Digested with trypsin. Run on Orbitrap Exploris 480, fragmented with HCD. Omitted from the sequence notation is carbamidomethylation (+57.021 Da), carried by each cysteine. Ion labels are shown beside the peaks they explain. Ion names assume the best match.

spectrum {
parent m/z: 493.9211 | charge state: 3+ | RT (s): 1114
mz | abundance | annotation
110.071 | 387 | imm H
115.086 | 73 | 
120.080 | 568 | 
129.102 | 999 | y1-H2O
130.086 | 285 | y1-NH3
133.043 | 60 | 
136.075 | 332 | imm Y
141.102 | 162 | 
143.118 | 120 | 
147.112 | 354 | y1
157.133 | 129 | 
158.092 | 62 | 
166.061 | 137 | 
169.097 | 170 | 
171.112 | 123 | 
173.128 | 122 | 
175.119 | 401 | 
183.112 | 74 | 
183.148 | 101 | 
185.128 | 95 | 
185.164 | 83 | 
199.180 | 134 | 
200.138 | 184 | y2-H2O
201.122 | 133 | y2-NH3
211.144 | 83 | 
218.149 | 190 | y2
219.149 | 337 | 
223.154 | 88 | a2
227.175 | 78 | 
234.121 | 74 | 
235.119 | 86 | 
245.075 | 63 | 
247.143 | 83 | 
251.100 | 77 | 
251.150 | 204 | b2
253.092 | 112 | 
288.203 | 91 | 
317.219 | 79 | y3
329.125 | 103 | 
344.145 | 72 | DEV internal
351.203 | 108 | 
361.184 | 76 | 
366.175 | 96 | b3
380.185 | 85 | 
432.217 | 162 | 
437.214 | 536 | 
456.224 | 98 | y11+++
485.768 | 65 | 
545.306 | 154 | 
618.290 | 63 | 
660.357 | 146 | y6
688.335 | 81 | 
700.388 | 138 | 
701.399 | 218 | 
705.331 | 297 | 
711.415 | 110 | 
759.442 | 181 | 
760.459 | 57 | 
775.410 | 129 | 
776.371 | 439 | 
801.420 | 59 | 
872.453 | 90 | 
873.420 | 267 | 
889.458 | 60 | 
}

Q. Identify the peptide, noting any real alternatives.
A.
* LHDYYKDEVVAK (prob. 99%)
Probable co-eluting peptide: IPACIAGER (2+, m/z 493.76): 175.119 is y1, 211.144 is b2, 361.184 is y3, 432.217 is y4, 545.306 is y5, 705.331 is y6, 776.371 is y7, 873.420 is y8